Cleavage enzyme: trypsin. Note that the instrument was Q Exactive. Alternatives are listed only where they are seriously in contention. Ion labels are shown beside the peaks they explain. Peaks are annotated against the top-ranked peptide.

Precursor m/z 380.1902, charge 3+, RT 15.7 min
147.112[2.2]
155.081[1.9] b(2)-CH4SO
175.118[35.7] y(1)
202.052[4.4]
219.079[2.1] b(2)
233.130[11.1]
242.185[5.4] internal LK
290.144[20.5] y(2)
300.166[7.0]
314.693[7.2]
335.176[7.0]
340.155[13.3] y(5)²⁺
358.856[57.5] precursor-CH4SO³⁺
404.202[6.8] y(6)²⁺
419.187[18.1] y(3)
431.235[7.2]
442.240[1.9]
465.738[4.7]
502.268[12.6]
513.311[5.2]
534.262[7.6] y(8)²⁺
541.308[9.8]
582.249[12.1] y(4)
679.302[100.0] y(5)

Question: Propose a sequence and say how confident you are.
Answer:
1. AM[Oxidation]LKPYEDR, probability 99%

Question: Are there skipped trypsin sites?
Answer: No missed sites.

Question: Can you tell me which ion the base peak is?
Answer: It is y(5) at m/z 679.302: the last 5 residues (PYEDR), charge 1+.

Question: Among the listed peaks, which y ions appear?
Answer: y1, y2, y3, y4, y5, y6 and y8.

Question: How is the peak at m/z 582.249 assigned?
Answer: The ion y(4) accounts for m/z 582.249: the last 4 residues (YEDR), charge 1+.